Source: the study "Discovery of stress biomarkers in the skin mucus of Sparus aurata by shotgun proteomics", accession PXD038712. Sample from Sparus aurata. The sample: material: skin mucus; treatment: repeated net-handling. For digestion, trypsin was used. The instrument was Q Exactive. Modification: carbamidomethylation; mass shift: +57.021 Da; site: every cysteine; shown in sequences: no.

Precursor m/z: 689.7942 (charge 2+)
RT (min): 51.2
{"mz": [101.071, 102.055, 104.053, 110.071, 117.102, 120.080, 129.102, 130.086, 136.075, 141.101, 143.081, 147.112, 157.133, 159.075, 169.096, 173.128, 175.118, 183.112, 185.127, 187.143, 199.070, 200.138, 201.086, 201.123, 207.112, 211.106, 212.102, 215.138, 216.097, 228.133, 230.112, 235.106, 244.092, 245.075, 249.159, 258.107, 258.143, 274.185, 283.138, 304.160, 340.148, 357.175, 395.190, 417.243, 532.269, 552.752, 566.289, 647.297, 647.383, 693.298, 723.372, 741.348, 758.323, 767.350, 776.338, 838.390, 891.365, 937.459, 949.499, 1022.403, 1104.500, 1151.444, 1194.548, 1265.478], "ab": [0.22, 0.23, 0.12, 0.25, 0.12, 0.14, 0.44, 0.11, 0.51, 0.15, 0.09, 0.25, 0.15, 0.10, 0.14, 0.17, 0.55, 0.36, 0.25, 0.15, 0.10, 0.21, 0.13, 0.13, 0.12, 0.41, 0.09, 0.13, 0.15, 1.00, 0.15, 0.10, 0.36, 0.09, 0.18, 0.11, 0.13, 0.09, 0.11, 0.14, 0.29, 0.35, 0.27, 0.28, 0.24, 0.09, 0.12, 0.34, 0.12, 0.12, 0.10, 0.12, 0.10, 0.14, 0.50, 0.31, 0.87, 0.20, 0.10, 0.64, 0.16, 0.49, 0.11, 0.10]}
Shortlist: {"LNEMDEDDLER": 0.99}
Molecular formula: C54H87N15O25S
Protein's organism: Sparus aurata
Measured neutral mass: 1377.574 Da
Order not fixed by the main ion series: none
Fragment assignments: {"175.118": "y1", "304.160": "y2", "417.243": "y3", "532.269": "y4", "647.297": "y5", "776.338": "y6", "891.365": "y7", "1022.403": "y8", "1151.444": "y9", "1265.478": "y10", "228.133": "b2", "357.175": "b3", "758.323": "y6-H2O", "211.106": "b2-NH3", "340.148": "b3-NH3", "200.138": "a2", "216.097": "internal-NE-CO", "244.092": "internal-NE", "245.075": "internal-DE", "102.055": "imm. E", "104.053": "imm. M"}